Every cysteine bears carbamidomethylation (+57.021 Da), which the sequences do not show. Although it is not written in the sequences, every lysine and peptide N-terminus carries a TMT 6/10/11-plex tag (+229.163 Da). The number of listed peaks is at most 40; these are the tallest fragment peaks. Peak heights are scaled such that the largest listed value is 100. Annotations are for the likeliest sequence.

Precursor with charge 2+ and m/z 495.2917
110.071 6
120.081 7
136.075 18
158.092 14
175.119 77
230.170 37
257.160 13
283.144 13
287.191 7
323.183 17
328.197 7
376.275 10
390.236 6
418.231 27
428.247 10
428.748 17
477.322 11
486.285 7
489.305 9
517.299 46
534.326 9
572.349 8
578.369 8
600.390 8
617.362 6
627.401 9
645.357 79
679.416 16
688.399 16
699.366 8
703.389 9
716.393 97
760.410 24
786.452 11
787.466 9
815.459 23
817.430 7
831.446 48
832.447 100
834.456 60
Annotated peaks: y1-NH3 (158.09); y1 (175.12); whole tag (230.17); y2-NH3 (257.16); b1 (287.19); y3-NH3 (328.20); a2 (390.24); b2 (418.23); p-H2O^2 (486.29); a3 (489.31); b3 (517.30); y5 (572.35); a4 (617.36); b4 (645.36); a5 (688.40); b5-NH3 (699.37); y6 (703.39); b5 (716.39); a6 (787.47); b6 (815.46)
Top candidate: GMVQAVR
Estimated probability: 99%
Alternative assignments: none found
Mods: only the fixed ones
Calculated mass: 988.5691 Da
Mass error: -0.2 ppm
Intensity explained: 55%
Cleavages seen: 6 of 6
Protein match: 10-formyltetrahydrofolate dehydrogenase (ALDH1L1, A0ABI7XFW3)
Position in protein: 175-181
Taxon: Felis catus
Order not shown by the fragments: none

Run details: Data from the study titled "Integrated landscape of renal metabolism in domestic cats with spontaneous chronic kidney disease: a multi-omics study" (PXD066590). The sample originates from Felis catus. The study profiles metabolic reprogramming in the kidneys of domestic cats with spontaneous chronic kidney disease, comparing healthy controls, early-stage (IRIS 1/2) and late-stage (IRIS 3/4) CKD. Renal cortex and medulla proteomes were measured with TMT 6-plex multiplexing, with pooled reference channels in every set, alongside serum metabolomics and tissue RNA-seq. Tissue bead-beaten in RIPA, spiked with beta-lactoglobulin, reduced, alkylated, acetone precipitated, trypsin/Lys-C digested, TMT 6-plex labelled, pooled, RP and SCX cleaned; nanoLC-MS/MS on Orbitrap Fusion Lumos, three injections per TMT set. Experimental condition: material: kidney cortex. For digestion, trypsin was used. The peptides were measured on Orbitrap Fusion Lumos.